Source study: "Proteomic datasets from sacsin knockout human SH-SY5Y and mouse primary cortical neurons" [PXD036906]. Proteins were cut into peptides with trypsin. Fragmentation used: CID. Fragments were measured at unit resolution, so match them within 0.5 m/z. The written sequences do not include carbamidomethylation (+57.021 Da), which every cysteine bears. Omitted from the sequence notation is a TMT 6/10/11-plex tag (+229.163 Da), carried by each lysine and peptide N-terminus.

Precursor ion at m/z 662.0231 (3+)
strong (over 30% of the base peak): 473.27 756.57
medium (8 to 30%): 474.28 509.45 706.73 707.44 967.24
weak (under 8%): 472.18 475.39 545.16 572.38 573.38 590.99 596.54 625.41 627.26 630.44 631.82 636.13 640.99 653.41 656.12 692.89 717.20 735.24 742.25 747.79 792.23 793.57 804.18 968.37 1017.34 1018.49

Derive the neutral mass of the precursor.
1983.047 Da, calculated as (m/z − 1.00728) × 3.

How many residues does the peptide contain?
Residue count: 14.

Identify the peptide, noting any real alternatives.
1) NSQSASYPQGYVPK	99%

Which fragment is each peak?
y2 = 473.27; y2 isotope = 474.28; y7 2+ = 509.45; parent-H2O 3+ = 656.12; b11 2+ = 706.73; b12 2+ = 756.57; b7 = 967.24; b7 isotope = 968.37

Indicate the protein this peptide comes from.
Large ribosomal subunit protein bL21m (Mrpl21, Q9D1N9), residues 44 to 57.